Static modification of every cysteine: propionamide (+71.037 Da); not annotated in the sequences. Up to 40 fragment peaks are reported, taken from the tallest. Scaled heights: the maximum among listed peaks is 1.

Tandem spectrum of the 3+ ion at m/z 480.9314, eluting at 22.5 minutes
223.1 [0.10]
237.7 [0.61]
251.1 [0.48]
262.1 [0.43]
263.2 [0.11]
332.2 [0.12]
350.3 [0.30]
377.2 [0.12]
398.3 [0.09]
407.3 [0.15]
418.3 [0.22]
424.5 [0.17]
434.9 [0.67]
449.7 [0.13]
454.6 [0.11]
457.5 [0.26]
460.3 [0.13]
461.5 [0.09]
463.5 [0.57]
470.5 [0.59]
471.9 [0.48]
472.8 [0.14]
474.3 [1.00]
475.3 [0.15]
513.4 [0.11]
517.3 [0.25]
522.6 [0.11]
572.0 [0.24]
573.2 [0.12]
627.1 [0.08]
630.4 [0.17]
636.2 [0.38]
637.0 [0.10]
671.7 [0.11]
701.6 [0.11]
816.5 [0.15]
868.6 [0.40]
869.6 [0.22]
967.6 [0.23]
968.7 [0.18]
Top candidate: VAQVINKDVPDSR
P(correct): 0.99
PTMs: none
Chemical formula: C61H105N19O21
Monoisotopic mass: 1439.7732 Da
Explained intensity: 51%
Bonds covered: 9 of 12
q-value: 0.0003
Observed mass: 1439.772 Da
What each peak is:
  237.7 y4 2+
  262.1 y2
  377.2 y3
  398.3 b4
  424.5 y11 3+
  434.9 b8 2+
  474.3 y4
  475.3 y4 M+1
  513.4 y9-H2O 2+
  522.6 y9 2+
  572.0 y10 2+
  636.2 y11 2+
  671.7 y12 2+
  816.5 y7
  868.6 b8
  869.6 b8 M+1
  967.6 b9

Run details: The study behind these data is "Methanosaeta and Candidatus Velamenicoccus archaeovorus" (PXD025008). Peptides were produced with trypsin as the protease. These are CID spectra acquired on LTQ Orbitrap Velos. Fragment m/z values are accurate only to about 0.5.